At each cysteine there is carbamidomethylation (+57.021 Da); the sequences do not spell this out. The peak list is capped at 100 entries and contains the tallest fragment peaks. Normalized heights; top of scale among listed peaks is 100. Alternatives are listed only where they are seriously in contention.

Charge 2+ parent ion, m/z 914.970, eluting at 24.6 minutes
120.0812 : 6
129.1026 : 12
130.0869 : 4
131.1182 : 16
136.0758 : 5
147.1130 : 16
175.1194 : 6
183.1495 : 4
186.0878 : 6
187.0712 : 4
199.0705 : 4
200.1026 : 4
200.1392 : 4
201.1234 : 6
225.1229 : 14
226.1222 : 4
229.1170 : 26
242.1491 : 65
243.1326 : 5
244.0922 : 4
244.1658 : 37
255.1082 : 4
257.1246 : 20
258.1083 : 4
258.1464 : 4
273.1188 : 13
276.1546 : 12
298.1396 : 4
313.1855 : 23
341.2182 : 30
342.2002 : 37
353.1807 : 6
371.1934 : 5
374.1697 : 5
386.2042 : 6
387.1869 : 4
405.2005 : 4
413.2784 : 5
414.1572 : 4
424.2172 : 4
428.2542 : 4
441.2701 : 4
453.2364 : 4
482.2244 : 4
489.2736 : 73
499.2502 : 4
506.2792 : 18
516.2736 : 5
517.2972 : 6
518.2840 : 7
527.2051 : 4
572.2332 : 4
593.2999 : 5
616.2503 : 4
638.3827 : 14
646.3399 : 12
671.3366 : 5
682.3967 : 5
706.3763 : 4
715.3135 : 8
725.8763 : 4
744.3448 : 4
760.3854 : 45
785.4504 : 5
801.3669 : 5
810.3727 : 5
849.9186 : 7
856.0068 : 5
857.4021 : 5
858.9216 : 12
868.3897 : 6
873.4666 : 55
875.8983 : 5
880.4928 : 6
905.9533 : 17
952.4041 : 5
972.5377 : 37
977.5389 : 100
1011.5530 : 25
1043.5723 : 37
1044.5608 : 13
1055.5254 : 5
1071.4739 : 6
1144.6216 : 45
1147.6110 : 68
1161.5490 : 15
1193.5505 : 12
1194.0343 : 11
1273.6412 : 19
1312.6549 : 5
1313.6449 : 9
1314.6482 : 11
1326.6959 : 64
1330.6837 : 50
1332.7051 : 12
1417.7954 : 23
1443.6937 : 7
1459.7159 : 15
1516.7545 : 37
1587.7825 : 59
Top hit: IQAGEGETAVLNQ(deam)LQEK, probability 55%; else IQAGEGETAVLNQLQ(deam)EK, probability 45%
The fragments leave the site open.
Precursor neutral mass: 1827.925 Da
Peak assignments, taking the likeliest candidate:
mz,ion
242.15,b2+
1587.78,y15+
873.47,y7+
1330.68,y12+
760.39,y6+
1144.62,y10+
1516.75,y14+
1043.57,y9+
972.54,y8+
313.19,b3+
257.12,int. QAG
905.95,prec-H2O++
147.11,y1+
1459.72,y13+
225.12,b2-NH3+
129.10,y1-H2O+
646.34,y5+
276.15,y2+
1314.65,y12-NH3+ M+1
1313.64,y12-NH3+
849.92,y16-NH3++
517.30,y4+
353.18,b4-NH3+
386.20,y3-H2O+
243.13,int. Q(deam)L
857.40,b9+
371.19,int. Q(deam)LQ
130.09,y1-NH3+
258.15,y2-H2O+
499.25,b5+
187.07,int. GE
387.19,y3-NH3+
244.09,int. NQ(deam)
482.22,b5-NH3+
258.11,int. QE
200.10,int. QA

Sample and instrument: The sample originates from Homo sapiens. Conditions of this sample: run type: fraction series; strain: HEK293; material: cells; fraction: 07. Digestion of the proteins employed trypsin. Peptide fragmentation: HCD.